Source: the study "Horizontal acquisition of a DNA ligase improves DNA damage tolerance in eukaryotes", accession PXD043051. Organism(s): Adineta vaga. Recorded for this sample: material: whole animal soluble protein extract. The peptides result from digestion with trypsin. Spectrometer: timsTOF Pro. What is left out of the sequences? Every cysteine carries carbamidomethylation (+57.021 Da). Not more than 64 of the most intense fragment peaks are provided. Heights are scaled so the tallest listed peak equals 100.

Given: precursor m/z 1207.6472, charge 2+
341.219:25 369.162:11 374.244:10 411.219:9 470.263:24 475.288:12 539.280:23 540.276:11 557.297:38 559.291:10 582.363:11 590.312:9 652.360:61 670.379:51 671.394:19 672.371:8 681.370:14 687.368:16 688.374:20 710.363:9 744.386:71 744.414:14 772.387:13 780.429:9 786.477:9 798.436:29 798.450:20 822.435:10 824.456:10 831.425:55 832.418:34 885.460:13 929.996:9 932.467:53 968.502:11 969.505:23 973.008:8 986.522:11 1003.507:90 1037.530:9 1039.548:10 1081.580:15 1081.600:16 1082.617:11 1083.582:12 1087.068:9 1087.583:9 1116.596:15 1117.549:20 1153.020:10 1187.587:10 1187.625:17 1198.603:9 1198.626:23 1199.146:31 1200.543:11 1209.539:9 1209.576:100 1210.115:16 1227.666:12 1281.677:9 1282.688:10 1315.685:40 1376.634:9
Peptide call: LQVESIGASTIQAIATSGPDTQVK
Estimated probability: 99%
Other contenders: none
Modified residues: none
Molecular formula: C103H176N28O38
Matched intensity: 64%
Bond coverage: 19 of 23
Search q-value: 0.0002
Precursor neutral mass: 2413.280 Da
What each peak is: 341.219 -> b3; 374.244 -> y3; 470.263 -> b4; 475.288 -> y4; 539.280 -> b5-H2O; 540.276 -> b5-NH3; 557.297 -> b5; 590.312 -> y5; 652.360 -> b6-H2O; 670.379 -> b6; 687.368 -> y6; 710.363 -> b7-NH3; 744.386 -> y7; 780.429 -> b8-H2O; 798.436 -> b8; 831.425 -> y8; 885.460 -> b9; 932.467 -> y9; 968.502 -> b10-H2O; 969.505 -> b10-NH3; 973.008 -> y20^2; 986.522 -> b10; 1003.507 -> y10; 1037.530 -> y21^2; 1081.580 -> b11-H2O; 1087.068 -> y22^2; 1116.596 -> y11; 1187.625 -> y12; 1198.626 -> p-H2O^2; 1199.146 -> p-NH3^2; 1227.666 -> b12; 1281.677 -> b13-NH3; 1282.688 -> b13-NH3 isotope; 1315.685 -> y13